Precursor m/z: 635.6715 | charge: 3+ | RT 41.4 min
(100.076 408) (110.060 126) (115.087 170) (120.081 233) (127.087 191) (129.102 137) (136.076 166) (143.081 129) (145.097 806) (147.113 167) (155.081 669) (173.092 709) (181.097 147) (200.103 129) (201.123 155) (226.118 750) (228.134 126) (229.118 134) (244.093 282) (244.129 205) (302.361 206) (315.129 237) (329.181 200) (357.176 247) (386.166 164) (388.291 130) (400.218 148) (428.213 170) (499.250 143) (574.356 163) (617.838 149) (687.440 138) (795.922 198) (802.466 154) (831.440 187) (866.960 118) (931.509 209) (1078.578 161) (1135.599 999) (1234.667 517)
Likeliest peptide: ATAAGADIVGFEDLADKIK
Assignment confidence: 99%
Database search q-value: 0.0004 | Protein's organism: Legionella pneumophila | Neutral mass: 1903.993 Da | Stretches of unproven order: A1-T2, G5-I8, A15-D16, K17-I18
Explained peaks:
m/z 1135.599: y10
m/z 145.097: a2
m/z 226.118: b3-H2O
m/z 173.092: b2
m/z 155.081: b2-H2O
m/z 1234.667: y11
m/z 244.093: GAD internal
m/z 357.176: GADI internal
m/z 315.129: AGAD internal
m/z 120.081: immonium F
m/z 931.509: y8
m/z 244.129: b3
m/z 795.922: y15^2
m/z 831.440: y16^2
m/z 115.087: AA-CO internal
m/z 147.113: y1
m/z 574.356: y5
m/z 1078.578: y9
m/z 201.123: DI-CO internal
m/z 802.466: y7
m/z 617.838: y11^2
m/z 687.440: y6
m/z 129.102: y1-H2O
m/z 229.118: DI internal
m/z 388.291: y3
m/z 200.103: AAG internal
m/z 143.081: AA internal
m/z 866.960: y17^2

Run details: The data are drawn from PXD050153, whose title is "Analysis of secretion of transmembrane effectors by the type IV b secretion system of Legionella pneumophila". Sampled organism(s): Legionella pneumophila. The proteins were cleaved with trypsin. The measurements used Q Exactive as the mass spectrometer and HCD for fragmentation.